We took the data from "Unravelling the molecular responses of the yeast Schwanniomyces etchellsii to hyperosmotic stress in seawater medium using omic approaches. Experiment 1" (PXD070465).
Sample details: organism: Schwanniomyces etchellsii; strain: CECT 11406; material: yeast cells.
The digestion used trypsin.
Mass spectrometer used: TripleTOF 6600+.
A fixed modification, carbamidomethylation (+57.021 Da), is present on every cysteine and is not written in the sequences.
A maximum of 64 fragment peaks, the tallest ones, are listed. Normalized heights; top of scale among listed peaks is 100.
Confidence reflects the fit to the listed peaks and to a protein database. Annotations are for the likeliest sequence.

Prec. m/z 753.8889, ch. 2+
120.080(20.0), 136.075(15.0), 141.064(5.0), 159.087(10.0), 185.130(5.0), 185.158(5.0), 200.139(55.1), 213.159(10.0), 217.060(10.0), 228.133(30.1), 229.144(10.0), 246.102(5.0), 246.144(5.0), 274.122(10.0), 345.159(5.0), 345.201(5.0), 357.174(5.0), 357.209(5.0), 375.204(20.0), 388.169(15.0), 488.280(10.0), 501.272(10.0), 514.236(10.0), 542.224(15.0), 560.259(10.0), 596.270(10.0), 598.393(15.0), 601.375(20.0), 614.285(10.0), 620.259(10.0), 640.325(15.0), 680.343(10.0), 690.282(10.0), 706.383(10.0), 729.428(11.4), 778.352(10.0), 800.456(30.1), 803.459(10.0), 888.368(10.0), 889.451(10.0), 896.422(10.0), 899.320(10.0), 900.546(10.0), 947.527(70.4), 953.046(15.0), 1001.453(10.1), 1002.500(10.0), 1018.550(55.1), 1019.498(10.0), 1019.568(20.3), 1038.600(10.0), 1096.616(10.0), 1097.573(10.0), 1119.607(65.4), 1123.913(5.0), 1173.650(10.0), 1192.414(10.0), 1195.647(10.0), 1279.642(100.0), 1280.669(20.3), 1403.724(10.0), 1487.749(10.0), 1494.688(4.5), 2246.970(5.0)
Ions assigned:
375.204  y3 +EAR
488.280  y4 +L
601.375  y5 +I
729.428  y6 +Q
800.456  y7 +A
947.527  y8 +F
1018.550  y9 +A
1119.607  y10 +T
1279.642  y11 +C
640.325  y11²⁺
228.133  b2 +NI
388.169  b3 +C
560.259  b5 +TA
778.352  b7 +FA
1019.498  b9 +QI
501.272  y9-NH3²⁺
690.282  b6-NH3
200.139  a2
274.122  internal IC
120.080  F immonium
Best match: NICTAFAQILEAR 99%
PTMs: only the fixed ones
Precursor mass error: -1.9 ppm
Intensity explained: 58%
Backbone bonds with an ion: 9 of 12
Measured neutral mass: 1505.763 Da